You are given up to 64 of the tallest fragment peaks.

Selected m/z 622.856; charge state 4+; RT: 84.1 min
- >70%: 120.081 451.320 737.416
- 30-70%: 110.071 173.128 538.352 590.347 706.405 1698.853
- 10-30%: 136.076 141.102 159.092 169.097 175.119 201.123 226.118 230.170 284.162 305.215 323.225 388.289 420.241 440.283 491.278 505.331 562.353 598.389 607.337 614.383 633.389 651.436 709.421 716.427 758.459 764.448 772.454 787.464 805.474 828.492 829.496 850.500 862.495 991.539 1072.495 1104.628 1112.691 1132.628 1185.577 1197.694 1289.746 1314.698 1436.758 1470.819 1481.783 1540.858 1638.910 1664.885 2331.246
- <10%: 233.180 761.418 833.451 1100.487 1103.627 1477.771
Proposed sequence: [TMTpro]-DAVFIPAGWDNDK[TMTpro]K[TMTpro] (firm)
Modified residues: a TMTpro tag on the N-terminus, a TMTpro tag on K13 and a TMTpro tag on K14 | Elemental formula: C96[13C]21H181N21[15N]6O31 | Theoretical neutral mass: 2487.3943 Da | Explained intensity: 36% | Backbone bonds with an ion: 8 of 13 | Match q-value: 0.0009 | Protein match: Cytoplasmic dynein 1 light intermediate chain 1 (Dync1li1, Q9QXU8) | Observed mass: 2487.395 Da | Stretches of unproven order: P6-A7, G8-D10, N11-K13
Ions assigned:
* 120.08 = imm(F)
* 159.09 = imm(W)
* 226.12 = int. PAG
* 305.22 = tag ion
* 420.24 = b(1)
* 451.32 = y(1)
* 491.28 = b(2)
* 562.35 = a(3)
* 590.35 = b(3)
* 709.42 = a(4)
* 737.42 = b(4)
* 850.50 = b(5)
* 1112.69 = y(4)
* 1470.82 = y(7)
* 1638.91 = y(9)

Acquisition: The material is from Rattus norvegicus. Sample details: material: hippocampus; time: young adult (8 weeks old at start); tmt mix: ethanol gavage and water gavage rats; fraction: 8. Protein cleavage by trypsin. Mass spectrometer used: Q Exactive HF.